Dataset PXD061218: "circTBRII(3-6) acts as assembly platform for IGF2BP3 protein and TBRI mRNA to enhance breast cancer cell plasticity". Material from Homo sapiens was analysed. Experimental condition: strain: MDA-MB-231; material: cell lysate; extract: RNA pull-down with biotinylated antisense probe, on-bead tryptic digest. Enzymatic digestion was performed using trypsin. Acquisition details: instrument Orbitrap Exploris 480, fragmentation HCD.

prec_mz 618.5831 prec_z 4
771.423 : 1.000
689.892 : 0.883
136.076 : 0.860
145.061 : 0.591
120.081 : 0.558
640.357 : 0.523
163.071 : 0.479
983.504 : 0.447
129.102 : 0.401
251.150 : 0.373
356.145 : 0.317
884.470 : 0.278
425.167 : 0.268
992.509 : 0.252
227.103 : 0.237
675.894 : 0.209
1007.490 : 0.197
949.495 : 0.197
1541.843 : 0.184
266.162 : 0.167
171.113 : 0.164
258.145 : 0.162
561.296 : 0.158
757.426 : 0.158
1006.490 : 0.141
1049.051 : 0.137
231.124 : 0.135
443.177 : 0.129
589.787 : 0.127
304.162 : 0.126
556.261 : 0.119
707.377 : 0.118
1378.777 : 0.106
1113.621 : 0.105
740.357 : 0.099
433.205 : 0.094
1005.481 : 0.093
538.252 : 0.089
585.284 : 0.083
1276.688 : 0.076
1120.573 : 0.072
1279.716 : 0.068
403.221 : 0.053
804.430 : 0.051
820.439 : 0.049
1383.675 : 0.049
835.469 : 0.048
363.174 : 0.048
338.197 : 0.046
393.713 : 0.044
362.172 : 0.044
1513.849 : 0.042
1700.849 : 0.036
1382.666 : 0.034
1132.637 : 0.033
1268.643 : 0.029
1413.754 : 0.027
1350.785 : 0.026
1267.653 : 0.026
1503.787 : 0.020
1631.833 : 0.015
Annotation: 163.07 [y2]; 266.16 [b2]; 403.22 [b3]; 835.47 [b6]; 1132.64 [b9]; 1279.72 [b10]; 640.36 [b10^2+]; 1378.78 [b11]; 689.89 [b11^2+]; 1541.84 [b12]; 771.42 [b12^2+]; 884.47 [b14^2+]; 992.51 [b16^2+]; 1049.05 [b17^2+]; 145.06 [y2-18]; 258.15 [y3-18]; 983.50 [b16-18^2+]; 1350.79 [a11]; 1513.85 [a12]; 171.11 [internal IG]; 227.10 [internal PE]; 356.15 [internal PEE]; 443.18 [internal PEES]; 556.26 [internal PEESL]; 707.38 [internal PSLFVY]; 120.08 [immonium F]; 136.08 [immonium Y]
Sequence: KHHYLRPSLFVYPEESLVIGS
Posterior probability: 99%
Formula: C116H175N29O31
Calculated monoisotopic mass: 2470.3009 Da
Error: +1.0 ppm
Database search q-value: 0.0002
Specificity: one end was not made by the enzyme